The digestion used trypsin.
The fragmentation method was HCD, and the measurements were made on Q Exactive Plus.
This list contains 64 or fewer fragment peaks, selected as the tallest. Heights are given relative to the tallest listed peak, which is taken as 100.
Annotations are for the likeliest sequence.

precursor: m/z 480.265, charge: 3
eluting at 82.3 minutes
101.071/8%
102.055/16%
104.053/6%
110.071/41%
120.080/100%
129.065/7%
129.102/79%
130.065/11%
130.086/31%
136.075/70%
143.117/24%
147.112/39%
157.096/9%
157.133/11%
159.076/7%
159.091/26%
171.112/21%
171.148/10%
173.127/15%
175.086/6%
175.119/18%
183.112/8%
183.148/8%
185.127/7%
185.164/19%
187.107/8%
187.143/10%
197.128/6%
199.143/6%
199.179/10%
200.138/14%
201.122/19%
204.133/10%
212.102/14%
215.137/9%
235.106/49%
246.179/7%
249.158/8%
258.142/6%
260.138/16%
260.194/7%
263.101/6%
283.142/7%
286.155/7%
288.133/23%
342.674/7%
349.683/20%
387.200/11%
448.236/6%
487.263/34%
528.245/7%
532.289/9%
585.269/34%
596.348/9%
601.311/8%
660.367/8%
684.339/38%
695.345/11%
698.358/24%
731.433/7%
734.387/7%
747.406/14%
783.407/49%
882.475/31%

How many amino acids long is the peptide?
13 amino acid residues.

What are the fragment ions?
102.06 -> immonium E | 110.07 -> immonium H | 143.12 -> a2 | 159.09 -> immonium W | 171.11 -> b2 | 175.12 -> y1 | 258.14 -> internal GVT | 342.67 -> y6++ | 387.20 -> internal VTW | 528.25 -> y4 | 585.27 -> y5 | 684.34 -> y6 | 783.41 -> y7 | 882.48 -> y8

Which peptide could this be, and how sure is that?
1) LGVTWVVVGHSER | almost certain

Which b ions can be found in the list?
b2.

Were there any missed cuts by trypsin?
None.

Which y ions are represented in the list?
y1, y4, y5, y6, y7 and y8.